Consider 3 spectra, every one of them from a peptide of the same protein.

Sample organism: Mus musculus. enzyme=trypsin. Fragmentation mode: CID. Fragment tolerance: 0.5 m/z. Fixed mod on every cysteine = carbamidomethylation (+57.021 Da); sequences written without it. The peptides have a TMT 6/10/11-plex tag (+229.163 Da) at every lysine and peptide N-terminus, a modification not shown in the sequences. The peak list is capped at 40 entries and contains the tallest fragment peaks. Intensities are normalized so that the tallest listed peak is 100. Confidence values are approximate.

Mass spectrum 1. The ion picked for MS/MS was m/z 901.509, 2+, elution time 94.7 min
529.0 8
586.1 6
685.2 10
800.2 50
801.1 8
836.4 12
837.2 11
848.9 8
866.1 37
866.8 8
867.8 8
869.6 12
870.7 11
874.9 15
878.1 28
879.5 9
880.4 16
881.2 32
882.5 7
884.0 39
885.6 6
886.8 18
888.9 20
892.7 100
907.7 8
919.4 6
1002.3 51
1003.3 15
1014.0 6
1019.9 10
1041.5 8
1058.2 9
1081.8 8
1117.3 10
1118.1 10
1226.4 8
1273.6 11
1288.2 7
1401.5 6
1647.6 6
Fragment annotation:
529.0: b3
586.1: b4
685.2: b5
800.2: b6
801.1: b6 13C
892.7: parent-H2O++
1002.3: y9
1003.3: y9 13C
1117.3: y10
1273.6: y12
1401.5: b12
Interpretation: NNAGVDNFGLGLLLR
Certainty: secure

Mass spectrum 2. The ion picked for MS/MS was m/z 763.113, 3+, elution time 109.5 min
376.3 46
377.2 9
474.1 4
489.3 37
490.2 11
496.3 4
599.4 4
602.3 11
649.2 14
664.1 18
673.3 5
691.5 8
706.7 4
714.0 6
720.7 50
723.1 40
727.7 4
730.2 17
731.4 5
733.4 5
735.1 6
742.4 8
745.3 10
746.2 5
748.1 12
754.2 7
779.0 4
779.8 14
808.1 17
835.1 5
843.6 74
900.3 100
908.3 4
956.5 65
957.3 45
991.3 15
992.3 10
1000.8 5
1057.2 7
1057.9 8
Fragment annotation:
376.3: y1
377.2: y1 13C
489.3: y2
490.2: y2 13C
602.3: y3
649.2: y10++
673.3: y4
714.0: b12-H2O++
723.1: b12++
730.2: y5
779.8: b13++
808.1: b14++
843.6: y6 or b15++
900.3: b16++
956.5: y7 or b17++
991.3: b8
992.3: b8 13C
Interpretation: GGFGLCGIPENLIGALLK
Certainty: secure

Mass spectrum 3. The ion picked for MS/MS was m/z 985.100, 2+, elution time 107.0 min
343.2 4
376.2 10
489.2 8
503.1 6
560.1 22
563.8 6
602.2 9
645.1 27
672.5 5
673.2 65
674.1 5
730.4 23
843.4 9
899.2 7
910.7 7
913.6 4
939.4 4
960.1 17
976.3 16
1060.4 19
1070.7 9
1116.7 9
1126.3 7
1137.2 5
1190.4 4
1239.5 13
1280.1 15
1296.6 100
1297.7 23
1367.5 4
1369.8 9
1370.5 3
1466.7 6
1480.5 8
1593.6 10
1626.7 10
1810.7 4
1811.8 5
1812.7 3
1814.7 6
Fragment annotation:
343.2: b1
376.2: y1
489.2: y2
503.1: b2
560.1: b3
602.2: y3
645.1: a4
673.2: b4 or y4
730.4: y5
843.4: y6
899.2: b6
939.4: y7-NH3
1126.3: b8
1239.5: b9
1296.6: y10
1297.7: y10 13C
1367.5: b11
1466.7: y12
1480.5: b12
1593.6: b13
1626.7: y13
Interpretation: LCGIPENLIGALLK
Certainty: secure

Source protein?
Succinyl-CoA:3-ketoacid coenzyme A transferase 1, mitochondrial (Oxct1, Q9D0K2).

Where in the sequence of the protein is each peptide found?
GGFGLCGIPENLIGALLK (62-79), LCGIPENLIGALLK (66-79), NNAGVDNFGLGLLLR (90-104).

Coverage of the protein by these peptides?
They cover 6% of the protein, 33 of its 520 residues.